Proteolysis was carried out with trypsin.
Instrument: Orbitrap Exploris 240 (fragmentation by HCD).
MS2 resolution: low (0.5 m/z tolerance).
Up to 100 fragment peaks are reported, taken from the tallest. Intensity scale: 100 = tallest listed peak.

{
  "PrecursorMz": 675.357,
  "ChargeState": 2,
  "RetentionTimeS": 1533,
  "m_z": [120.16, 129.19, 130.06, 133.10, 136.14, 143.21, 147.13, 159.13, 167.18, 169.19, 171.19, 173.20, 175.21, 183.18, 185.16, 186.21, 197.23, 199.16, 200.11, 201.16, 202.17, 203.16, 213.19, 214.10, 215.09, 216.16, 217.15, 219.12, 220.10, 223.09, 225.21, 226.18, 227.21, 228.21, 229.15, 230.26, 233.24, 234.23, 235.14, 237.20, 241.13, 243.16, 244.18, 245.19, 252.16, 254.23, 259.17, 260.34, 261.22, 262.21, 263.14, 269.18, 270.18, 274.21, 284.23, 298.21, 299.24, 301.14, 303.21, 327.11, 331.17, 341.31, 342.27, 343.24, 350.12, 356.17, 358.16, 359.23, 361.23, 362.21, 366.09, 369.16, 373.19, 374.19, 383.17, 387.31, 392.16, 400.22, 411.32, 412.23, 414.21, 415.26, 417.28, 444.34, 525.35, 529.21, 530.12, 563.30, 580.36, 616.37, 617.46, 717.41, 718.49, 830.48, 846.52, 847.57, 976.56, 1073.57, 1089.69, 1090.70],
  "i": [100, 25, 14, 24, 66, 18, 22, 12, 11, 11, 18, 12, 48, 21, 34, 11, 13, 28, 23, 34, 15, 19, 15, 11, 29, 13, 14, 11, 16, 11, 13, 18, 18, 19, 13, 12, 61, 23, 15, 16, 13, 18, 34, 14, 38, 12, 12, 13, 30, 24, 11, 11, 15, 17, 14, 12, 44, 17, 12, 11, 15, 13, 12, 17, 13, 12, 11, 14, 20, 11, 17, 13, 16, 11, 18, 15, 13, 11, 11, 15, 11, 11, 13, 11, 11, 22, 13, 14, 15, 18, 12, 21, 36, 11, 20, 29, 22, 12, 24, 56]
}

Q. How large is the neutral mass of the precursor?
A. From (m/z − 1.00728) × 2 we get 1348.699 Da.

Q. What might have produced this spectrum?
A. LFNEETTQIVR [high]

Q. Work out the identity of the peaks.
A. 120.16 [imm F] | 233.24 [a2] | 175.21 [y1] | 261.22 [b2] | 1089.69 [y9] | 717.41 [y6 or b6-NH3] | 846.52 [y7] | 616.37 [y5 or b5-NH3] | 243.16 [b2-H2O] | 274.21 [y2] | 387.31 [y3] | 358.16 [b3-NH3]

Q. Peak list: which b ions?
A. b2.